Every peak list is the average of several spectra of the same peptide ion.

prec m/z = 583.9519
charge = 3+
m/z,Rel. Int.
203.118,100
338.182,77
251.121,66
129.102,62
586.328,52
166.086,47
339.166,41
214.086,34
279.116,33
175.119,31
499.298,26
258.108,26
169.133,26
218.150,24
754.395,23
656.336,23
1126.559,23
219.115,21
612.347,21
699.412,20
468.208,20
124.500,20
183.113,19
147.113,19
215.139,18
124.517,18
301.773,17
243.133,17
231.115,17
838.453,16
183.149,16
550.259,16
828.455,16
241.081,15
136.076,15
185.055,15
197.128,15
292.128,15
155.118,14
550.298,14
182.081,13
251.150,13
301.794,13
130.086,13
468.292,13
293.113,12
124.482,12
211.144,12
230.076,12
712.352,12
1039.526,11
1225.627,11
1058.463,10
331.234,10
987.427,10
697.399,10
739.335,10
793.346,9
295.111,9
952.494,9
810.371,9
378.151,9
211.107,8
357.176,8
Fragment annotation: 147.113 = y1 +K, 218.150 = y2 +A, 331.234 = y3 +I, 468.292 = y4 +H, 838.453 = y8, 952.494 = y9 +N, 1039.526 = y10 +S, 1126.559 = y11 +S, 1225.627 = y12 +V, 279.116 = b2 +FM, 129.102 = y1-H2O, 130.086 = y1-NH3, 251.121 = a2
Sequences that fit:
1) FMVM[Oxidation]VSSNGGQQHIAK, 80%
2) FM[Oxidation]VMVSSNGGQQHIAK, 20%
Localization is not certain.
Organism: Escherichia coli

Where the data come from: The sample analysed here came from Escherichia coli. Which fragmentation method? HCD.